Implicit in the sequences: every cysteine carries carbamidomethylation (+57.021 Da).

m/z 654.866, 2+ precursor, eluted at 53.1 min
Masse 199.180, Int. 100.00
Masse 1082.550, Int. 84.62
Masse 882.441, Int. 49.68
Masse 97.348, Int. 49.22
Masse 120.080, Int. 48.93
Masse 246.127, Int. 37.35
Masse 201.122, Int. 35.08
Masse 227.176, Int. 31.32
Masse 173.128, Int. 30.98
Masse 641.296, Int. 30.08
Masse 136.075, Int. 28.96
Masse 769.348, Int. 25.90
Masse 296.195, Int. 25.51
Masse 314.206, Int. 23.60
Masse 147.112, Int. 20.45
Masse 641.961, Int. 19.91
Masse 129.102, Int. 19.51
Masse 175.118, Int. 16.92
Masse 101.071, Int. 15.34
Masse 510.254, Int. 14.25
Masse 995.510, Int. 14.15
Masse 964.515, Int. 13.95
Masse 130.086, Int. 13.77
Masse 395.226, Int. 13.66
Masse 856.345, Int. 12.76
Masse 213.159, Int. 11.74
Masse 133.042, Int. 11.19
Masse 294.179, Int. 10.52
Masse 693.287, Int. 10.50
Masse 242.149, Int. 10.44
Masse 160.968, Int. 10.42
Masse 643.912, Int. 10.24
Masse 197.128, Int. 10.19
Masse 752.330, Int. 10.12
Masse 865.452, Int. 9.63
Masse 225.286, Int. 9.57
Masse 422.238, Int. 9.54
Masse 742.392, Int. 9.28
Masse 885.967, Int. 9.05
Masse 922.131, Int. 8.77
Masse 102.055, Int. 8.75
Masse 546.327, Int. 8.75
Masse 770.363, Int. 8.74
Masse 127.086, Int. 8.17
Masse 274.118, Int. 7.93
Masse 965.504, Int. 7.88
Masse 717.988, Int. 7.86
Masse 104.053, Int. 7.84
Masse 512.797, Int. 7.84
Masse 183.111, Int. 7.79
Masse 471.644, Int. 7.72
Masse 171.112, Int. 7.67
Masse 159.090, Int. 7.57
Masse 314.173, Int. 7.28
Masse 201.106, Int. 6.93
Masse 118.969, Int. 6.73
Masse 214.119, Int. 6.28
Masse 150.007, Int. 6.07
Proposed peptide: LLSLLQMDTFK
Assignment confidence: high
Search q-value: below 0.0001 | Residues whose order the peaks leave open: none
Fragment matches:
- imm. Q, 101.071
- imm. M, 104.053
- imm. F, 120.080
- y(1)-H2O, 129.102
- y(1)-NH3, 130.086
- y(1), 147.112
- int LS-CO, 173.128
- int LS-H2O, 183.111
- a(2), 199.180
- int LS, 201.122
- b(2), 227.176
- int LQ, 242.149
- y(2), 294.179
- b(3)-H2O, 296.195
- b(3), 314.206
- y(3), 395.226
- y(4), 510.254
- y(5), 641.296
- y(6)-NH3, 752.330
- y(6), 769.348
- y(7), 882.441
- y(8), 995.510
- y(9), 1082.550

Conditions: Sample from Canis lupus lupus. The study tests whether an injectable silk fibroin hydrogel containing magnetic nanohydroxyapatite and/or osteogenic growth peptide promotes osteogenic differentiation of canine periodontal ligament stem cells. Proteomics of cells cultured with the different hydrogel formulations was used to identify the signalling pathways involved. Sample conditions: material: periodontal ligament stem cells. The sample was digested using trypsin. The peptides were measured on Q Exactive.